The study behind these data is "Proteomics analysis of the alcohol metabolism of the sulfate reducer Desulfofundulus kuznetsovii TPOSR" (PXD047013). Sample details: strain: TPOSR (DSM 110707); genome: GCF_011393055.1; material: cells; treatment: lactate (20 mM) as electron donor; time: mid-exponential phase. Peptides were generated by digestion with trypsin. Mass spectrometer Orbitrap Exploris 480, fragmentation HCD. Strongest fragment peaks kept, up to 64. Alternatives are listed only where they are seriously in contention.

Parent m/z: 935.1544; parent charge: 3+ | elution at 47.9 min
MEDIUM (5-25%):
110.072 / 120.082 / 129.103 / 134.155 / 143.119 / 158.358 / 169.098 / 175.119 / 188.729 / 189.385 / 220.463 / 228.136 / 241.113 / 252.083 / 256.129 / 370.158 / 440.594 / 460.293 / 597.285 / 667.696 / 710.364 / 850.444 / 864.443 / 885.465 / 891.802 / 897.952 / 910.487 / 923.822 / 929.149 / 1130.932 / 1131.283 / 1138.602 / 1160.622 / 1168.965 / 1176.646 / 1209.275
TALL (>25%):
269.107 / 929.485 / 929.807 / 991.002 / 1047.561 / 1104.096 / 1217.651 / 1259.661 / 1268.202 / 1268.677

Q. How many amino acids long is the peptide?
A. Peptide length = 23 residues.

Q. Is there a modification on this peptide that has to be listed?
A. No, there is none to report.

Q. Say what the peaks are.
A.
269.107 b2
929.485 parent-NH3^3
1104.096 y18^2
991.002 y16^2
1047.561 y17^2
1217.651 y20^2
1259.661 y21-NH3^2
929.149 parent-H2O^3
897.952 y14^2
110.072 imm H
120.082 imm F
597.285 b5
460.293 y4
850.444 y7
370.158 b3
1160.622 y19^2
710.364 b6
241.113 a2
175.119 y1
910.487 b8
228.136 internal NL

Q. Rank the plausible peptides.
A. MHTNLLLSVPVRYWQDFQDTLAR [99%]

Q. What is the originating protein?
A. Diguanylate cyclase (GGDEF) domain-containing protein (SAMN02745219_01302, A0A1M6EW85, Desulfofundulus thermosubterraneus), residues 1 to 23.

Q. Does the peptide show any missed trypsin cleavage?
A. 1 altogether: after R12.

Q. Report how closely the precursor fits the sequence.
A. The calculated value is m/z 935.1498, and the resulting error is +4.9 ppm.

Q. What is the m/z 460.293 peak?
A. You are looking at y4 at m/z 460.293, which corresponds to the last 4 residues (TLAR), charge 1+.